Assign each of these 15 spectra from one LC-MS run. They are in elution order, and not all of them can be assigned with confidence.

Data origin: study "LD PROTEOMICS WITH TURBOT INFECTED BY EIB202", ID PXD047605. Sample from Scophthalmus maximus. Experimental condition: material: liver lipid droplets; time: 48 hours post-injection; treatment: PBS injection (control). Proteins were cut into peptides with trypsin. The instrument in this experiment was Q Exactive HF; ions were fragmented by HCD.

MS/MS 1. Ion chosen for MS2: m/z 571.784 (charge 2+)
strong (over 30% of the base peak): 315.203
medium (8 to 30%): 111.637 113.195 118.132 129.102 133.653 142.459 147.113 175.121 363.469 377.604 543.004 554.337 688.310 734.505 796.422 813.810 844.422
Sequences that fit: no confident match

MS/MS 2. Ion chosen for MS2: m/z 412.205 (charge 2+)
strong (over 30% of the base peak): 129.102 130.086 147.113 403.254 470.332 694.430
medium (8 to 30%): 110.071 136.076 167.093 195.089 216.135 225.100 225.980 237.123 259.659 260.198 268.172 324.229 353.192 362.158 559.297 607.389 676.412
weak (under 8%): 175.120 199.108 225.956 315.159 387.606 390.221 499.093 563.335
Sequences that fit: no reliable match

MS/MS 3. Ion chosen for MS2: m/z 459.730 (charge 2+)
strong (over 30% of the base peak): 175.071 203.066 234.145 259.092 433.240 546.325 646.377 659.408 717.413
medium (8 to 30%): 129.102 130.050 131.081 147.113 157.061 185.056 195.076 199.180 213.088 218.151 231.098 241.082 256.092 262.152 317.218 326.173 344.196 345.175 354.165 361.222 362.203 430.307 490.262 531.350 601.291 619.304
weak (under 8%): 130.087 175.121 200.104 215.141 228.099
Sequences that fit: {"EGLEEVSR": 0.90}
Monoisotopic mass: 917.4454 Da | Bond coverage: 5 of 7
Ions assigned: 175.121 y1; 262.152 y2; 344.196 y3-NH3; 361.222 y3; 490.262 y4; 601.291 y5-H2O; 619.304 y5
Probably co-isolated: DSADTIVAK, 2+, precursor 460.24. Ions: 147.113 y1; 203.066 b2; 218.151 y2; 317.218 y3; 430.307 y4; 531.350 y5; 646.377 y6; 717.413 y7

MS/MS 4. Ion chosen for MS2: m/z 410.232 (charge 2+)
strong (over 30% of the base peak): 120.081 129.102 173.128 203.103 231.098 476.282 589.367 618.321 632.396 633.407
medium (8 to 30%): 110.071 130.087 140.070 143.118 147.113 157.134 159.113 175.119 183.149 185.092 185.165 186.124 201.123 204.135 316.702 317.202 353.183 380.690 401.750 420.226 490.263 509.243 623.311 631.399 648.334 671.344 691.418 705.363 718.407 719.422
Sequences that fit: {"TELSTIR": 0.65}
Ions assigned: 175.119 y1; 203.103 a2; 231.098 b2; 476.282 y4; 589.367 y5; 718.407 y6

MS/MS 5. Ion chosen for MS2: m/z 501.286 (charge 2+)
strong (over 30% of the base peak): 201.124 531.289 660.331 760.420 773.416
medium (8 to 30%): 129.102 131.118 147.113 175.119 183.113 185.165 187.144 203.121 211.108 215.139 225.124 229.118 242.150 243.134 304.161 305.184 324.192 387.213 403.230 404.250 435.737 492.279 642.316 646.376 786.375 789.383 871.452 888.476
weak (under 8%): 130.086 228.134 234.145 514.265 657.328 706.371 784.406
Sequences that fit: {"LQNLEVASK": 0.99}
Monoisotopic mass: 1000.5553 Da | Bond coverage: 7 of 8
Ions assigned: 129.102 y1-H2O; 130.086 y1-NH3; 147.113 y1; 225.124 b2-NH3; 234.145 y2; 242.150 b2; 305.184 y3; 404.250 y4; 435.737 y8-H2O++; 492.279 parent-H2O++; 646.376 y6; 760.420 y7; 871.452 y8-NH3; 888.476 y8

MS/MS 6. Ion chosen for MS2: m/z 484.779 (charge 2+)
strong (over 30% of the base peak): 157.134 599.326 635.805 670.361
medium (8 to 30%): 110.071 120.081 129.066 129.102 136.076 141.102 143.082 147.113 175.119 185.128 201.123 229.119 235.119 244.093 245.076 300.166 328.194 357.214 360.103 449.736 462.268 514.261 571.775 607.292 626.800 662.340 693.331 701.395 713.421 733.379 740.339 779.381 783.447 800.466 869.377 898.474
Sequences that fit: {"APVNAELVR": 0.70}
Ions assigned: 141.102 a2; 175.119 y1; 701.395 y6; 783.447 y7-NH3; 800.466 y7
Probably co-isolated: AIGADEDLAHSSIR, 3+, precursor 485.58. Ions: 185.128 b2; 462.268 y4; 599.326 y5; 670.361 y6; 898.474 y8

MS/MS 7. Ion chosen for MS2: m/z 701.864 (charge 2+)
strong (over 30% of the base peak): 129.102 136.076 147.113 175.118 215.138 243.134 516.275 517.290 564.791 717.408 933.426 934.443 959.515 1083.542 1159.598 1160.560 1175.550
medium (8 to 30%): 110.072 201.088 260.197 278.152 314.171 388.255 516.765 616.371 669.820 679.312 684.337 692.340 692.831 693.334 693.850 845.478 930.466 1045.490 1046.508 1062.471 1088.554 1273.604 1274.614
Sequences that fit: {"KVIEPMAC[Carbamidomethyl]EGLR": 0.90}
Monoisotopic mass: 1401.7108 Da | Bond coverage: 5 of 11
Ions assigned: 175.118 y1; 933.426 y8; 1062.471 y9; 1175.550 y10; 1274.614 y11
Probably co-isolated: LEAENQTVEQLK, 2+, precursor 701.36. Ions: 147.113 y1; 243.134 b2; 260.197 y2; 314.171 b3; 388.255 y3; 717.408 y6; 959.515 y8; 1088.554 y9; 1159.598 y10

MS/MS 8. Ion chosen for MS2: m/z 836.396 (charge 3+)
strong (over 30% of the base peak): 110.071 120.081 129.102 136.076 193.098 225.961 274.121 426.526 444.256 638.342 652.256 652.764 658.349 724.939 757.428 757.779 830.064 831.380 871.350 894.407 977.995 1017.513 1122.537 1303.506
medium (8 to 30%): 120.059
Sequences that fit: unknown

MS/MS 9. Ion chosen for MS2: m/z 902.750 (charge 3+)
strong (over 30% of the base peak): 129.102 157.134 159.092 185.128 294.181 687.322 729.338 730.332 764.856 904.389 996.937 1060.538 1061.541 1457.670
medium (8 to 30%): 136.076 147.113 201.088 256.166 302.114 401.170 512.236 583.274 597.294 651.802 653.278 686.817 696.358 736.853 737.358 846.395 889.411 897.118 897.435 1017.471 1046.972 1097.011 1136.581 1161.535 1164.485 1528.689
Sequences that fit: no peptide assigned

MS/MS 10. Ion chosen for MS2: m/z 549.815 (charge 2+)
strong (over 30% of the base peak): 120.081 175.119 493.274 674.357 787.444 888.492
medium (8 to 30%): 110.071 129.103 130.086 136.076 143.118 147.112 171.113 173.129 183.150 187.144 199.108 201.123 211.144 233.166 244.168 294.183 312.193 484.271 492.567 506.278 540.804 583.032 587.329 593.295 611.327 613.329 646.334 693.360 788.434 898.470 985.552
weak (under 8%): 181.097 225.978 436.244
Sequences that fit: unassigned

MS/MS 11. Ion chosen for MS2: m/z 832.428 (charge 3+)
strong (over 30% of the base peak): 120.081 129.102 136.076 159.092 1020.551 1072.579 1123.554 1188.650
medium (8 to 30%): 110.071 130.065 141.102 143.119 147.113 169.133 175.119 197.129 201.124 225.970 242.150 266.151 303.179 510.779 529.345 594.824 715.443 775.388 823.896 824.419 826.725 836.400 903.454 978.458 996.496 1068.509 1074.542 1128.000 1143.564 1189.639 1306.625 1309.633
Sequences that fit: unidentified
Part of the spectrum fits: ILNAHMDSLQWIDQNSVLLQR, 3+, precursor 832.10. Ions: 175.119 y1; 303.179 y2; 529.345 y4; 715.443 y6; 1072.579 y9; 1123.554 b10; 1309.633 b11

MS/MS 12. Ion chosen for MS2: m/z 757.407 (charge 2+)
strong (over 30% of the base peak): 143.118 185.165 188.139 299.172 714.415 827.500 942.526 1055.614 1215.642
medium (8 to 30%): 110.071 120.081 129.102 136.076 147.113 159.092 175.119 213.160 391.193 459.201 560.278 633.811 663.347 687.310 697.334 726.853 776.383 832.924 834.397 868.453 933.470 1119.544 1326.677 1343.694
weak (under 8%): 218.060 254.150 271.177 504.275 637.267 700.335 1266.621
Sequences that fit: unassigned

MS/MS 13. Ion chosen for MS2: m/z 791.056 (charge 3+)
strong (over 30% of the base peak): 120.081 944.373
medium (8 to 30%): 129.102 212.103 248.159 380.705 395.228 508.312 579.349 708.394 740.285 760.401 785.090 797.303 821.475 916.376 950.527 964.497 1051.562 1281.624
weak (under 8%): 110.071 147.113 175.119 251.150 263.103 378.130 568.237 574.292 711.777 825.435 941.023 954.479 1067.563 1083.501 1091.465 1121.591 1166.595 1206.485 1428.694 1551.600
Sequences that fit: {"ELSQDQGPDIPNIGFPLDM[Oxidation]LR": 0.60}
Ions assigned: 120.081 imm. F; 175.119 y1; 380.705 y6++; 760.401 y6; 964.497 y8; 1083.501 b10
Probably co-isolated: IHDSNGDGFFDDTELEALFTK, 3+, precursor 791.04. Ions: 147.113 y1; 248.159 y2; 251.150 b2; 395.228 y3; 508.312 y4; 579.349 y5; 708.394 y6; 821.475 y7; 950.527 y8; 1166.595 y10; 1281.624 y11; 1428.694 y12

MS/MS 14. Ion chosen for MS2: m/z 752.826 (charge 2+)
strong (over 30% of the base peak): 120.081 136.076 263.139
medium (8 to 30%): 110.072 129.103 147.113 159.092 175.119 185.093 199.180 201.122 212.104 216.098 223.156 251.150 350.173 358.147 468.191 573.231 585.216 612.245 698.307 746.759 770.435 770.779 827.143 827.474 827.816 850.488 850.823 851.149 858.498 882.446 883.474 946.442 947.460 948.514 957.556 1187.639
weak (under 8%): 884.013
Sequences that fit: unassigned

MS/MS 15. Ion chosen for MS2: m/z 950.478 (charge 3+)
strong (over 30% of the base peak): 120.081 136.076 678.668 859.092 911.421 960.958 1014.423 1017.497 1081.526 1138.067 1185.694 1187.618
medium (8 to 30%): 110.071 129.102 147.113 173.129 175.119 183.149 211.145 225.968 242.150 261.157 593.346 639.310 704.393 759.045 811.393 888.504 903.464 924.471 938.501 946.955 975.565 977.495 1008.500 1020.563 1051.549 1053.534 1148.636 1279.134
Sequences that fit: {"SHTSSTPIIDDFSFEPLSALESLSLR": 0.90}
Monoisotopic mass: 2848.4131 Da | Bond coverage: 7 of 25
Ions assigned: 110.071 imm. H; 120.081 imm. F; 175.119 y1; 593.346 y11++; 704.393 y6; 811.393 b8; 888.504 y8; 924.471 b9; 975.565 y9; 1185.694 y11